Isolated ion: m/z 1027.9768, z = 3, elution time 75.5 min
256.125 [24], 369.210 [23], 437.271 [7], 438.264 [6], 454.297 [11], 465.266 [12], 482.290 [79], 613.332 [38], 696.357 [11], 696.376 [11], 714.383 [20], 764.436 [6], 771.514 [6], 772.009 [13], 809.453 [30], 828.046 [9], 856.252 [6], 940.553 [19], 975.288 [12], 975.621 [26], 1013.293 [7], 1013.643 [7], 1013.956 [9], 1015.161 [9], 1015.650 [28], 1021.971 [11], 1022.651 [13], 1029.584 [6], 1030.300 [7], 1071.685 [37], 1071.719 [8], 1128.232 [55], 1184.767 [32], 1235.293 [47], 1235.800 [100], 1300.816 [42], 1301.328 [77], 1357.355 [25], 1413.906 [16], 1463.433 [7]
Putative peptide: [+57.0215]-TPILMTILINFLIFIRILGILLSKLR
Reliability: uncertain, 40%
Next best: something else - uncertain, 60%
Neutral mass: 3080.909 Da
Fragment matches:
  771.514 y13^2
  828.046 y14^2
  1015.161 y17^2
  1071.685 y18^2
  1128.232 y19^2
  1184.767 y20^2
  1235.293 y21^2
  1300.816 y22^2
  1357.355 y23^2
  1413.906 y24^2
  975.288 y25^3
  256.125 b2
  369.210 b3
  482.290 b4
  613.332 b5
  714.383 b6
  940.553 b8
  696.376 b6-H2O
  809.453 b7-H2O
  454.297 a4
  1021.971 parent-H2O^3
  975.621 y25^3 isotope
  1235.800 y21^2 isotope
  1301.328 y22^2 isotope

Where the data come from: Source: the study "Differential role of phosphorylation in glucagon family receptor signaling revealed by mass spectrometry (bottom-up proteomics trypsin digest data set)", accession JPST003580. Species of origin: Homo sapiens. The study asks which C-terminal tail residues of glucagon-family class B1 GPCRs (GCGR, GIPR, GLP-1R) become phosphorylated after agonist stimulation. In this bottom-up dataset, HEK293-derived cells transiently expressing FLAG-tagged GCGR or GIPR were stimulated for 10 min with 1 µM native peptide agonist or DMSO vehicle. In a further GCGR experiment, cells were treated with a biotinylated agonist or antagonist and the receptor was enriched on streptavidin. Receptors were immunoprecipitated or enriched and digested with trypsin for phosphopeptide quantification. Experimental condition: strain: FreeStyle 293-F; material: cells; treatment: GIP (1-42); dose: 1 µM; time: 10 min. The protein sample was treated with trypsin for digestion.